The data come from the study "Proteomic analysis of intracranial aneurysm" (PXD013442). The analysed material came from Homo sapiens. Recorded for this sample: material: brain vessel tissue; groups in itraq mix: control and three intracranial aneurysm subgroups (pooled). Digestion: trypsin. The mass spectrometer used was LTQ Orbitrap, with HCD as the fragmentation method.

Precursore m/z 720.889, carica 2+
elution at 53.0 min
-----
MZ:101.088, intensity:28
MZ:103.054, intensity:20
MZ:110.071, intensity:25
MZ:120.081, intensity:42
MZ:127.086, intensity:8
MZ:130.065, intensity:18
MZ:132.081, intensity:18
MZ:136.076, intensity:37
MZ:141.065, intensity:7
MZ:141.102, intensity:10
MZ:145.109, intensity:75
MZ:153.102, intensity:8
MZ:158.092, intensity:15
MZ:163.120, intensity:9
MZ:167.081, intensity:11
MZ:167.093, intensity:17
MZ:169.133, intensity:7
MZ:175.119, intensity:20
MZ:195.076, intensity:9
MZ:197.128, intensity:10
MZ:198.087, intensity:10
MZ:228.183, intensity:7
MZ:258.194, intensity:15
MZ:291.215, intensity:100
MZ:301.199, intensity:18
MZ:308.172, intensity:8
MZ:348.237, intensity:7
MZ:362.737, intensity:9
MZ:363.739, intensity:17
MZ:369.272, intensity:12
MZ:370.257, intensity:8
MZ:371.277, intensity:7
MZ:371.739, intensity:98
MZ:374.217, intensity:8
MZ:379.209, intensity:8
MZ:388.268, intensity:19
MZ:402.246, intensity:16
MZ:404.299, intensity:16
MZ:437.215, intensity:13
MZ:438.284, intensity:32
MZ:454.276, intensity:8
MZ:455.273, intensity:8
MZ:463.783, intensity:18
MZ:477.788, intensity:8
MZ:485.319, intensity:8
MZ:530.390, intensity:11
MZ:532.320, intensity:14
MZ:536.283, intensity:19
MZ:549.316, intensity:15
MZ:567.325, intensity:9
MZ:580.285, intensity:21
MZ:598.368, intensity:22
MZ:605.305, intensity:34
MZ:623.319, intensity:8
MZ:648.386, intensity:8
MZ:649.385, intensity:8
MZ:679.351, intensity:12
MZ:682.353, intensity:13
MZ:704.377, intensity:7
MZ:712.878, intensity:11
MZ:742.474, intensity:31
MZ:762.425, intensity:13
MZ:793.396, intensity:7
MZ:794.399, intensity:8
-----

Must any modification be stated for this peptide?
Yes. To be listed: an iTRAQ 4-plex tag on the N-terminus.

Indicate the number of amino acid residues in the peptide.
A total of 11 residues.

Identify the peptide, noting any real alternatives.
[iTRAQ4plex]-LLYNNVSNFGR (prob. 99%)

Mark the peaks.
y1 = 175.119; y3 = 379.209; y5 = 580.285; y6 = 679.351; y7 = 793.396; b1 = 258.194; b2 = 371.277; b4 = 648.386; b5 = 762.425; y1-NH3 = 158.092; immonium F = 120.081; immonium Y = 136.076; tag ion = 145.109

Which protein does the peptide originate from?
Clathrin heavy chain 1 (CLTC, Q00610), residues 1216 to 1226.